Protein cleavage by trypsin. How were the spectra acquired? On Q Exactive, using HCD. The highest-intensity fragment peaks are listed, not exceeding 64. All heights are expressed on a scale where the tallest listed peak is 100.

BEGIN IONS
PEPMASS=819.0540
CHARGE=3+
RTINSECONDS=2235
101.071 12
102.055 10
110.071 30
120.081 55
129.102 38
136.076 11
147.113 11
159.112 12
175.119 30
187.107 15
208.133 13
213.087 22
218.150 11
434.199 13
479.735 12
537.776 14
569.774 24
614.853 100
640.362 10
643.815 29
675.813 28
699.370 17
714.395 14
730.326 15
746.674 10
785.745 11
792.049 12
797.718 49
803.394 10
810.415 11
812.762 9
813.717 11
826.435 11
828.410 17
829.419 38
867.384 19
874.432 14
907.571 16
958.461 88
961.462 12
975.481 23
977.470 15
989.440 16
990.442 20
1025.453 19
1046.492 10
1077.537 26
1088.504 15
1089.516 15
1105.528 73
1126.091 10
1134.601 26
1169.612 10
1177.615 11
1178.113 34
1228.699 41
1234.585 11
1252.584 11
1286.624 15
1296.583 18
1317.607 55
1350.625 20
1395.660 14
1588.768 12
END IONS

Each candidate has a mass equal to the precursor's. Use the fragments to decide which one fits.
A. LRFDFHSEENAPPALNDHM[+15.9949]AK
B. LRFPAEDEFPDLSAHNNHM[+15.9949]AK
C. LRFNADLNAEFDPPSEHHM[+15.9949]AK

B fits best. In terms of matched b and y ions, the counts are 3 for A, 17 for B and 3 for C.

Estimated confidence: 0.99
Assignments:
y1+ 147.113
y2+ 218.150
y6+ 730.326
y7+ 867.384
y7++ 434.199
y9+ 1025.453
y10++ 569.774
y12+ 1350.625
y12++ 675.813
b6+ 714.395
b7+ 829.419
b8+ 958.461
b8++ 479.735
b9+ 1105.528
b11+ 1317.607
b14+ 1588.768
b17++ 977.470
y1-H2O+ 129.102
y7-CH4SO+ 803.394
y8-CH4SO+ 874.432
y9-CH4SO+ 961.462
y10-CH4SO++ 537.776
y12-CH4SO+ 1286.624
y12-CH4SO++ 643.815
b9-NH3+ 1088.504
a9+ 1077.537
p-CH4SO+++ 797.718
int. PD 213.087
imm(E) 102.055
imm(H) 110.071
imm(F) 120.081
b9-NH3+ 13C 1089.516